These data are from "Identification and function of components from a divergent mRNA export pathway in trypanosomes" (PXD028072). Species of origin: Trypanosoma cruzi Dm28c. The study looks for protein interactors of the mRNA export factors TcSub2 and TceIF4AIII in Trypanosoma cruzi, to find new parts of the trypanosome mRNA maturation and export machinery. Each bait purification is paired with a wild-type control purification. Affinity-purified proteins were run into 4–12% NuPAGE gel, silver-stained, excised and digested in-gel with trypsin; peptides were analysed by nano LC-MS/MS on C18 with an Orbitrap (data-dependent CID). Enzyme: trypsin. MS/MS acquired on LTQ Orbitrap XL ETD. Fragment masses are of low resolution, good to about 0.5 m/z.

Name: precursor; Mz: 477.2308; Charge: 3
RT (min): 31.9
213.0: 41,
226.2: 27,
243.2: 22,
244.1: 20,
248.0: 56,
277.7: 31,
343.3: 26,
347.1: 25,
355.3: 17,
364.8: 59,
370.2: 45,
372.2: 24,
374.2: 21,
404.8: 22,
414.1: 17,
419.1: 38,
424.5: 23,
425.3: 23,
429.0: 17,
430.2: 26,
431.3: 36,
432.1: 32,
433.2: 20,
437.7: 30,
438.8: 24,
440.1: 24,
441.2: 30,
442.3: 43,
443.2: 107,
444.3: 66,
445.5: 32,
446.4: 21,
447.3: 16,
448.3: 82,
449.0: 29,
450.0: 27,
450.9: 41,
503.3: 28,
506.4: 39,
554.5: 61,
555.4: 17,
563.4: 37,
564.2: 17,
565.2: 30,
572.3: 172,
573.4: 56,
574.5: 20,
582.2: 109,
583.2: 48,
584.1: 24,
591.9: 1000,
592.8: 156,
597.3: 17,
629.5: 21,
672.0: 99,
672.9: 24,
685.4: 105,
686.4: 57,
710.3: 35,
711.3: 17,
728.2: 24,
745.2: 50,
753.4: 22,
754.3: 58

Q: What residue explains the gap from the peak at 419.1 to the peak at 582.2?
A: That is a gap of 163.1, so it matches tyrosine (Y) (residue mass 163.1).

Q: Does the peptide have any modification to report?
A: Yes, the peptide bears carbamidomethylation on C2.

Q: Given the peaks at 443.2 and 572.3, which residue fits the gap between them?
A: The two peaks differ by 129.1; this matches glutamate (E), residue mass 129.0.

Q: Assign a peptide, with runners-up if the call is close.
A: SC(cam)GNYYLEAKPK, probability 0.99

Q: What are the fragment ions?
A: 372.2 -> y3; 443.2 -> y4; 572.3 -> y5; 685.4 -> y6; 591.9 -> y10(2+); 672.0 -> y11(2+); 448.3 -> y11(3+); 248.0 -> b2; 419.1 -> b4; 582.2 -> b5; 745.2 -> b6; 226.2 -> y2-H2O; 565.2 -> b5-NH3; 573.4 -> y5 iso1; 583.2 -> b5 iso1; 686.4 -> y6 iso1

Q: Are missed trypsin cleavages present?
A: No site was missed.